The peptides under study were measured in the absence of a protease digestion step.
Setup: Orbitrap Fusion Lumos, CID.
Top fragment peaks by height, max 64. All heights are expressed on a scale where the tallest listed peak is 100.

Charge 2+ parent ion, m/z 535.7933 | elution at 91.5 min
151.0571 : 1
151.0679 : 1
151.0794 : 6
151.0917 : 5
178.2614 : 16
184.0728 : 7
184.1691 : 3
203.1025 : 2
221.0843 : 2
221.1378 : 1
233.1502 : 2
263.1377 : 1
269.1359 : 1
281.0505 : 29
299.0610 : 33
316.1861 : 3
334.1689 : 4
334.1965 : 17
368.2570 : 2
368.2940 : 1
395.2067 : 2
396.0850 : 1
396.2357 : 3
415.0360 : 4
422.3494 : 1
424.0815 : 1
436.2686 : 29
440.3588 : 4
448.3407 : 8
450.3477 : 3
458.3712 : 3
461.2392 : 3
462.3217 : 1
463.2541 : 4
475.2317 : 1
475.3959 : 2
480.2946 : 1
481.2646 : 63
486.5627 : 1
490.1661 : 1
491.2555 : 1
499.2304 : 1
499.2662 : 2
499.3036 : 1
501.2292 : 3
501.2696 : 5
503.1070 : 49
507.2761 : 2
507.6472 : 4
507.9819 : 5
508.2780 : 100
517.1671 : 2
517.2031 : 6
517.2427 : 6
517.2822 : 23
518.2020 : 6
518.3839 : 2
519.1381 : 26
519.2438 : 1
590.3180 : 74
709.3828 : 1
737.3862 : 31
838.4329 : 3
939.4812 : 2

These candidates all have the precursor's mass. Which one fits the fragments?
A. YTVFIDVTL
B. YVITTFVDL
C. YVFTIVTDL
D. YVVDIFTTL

(D)
A count of matched b and y ions gives 3 for A, 2 for B, 2 for C and 9 for D.

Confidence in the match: almost certain
Identified fragments:
* 590.3180 = b5
* 481.2646 = y4
* 737.3862 = b6
* 334.1965 = y3
* 463.2541 = y4-H2O
* 316.1861 = y3-H2O
* 838.4329 = b7
* 233.1502 = y2
* 939.4812 = b8
* 263.1377 = b2
* 709.3828 = y6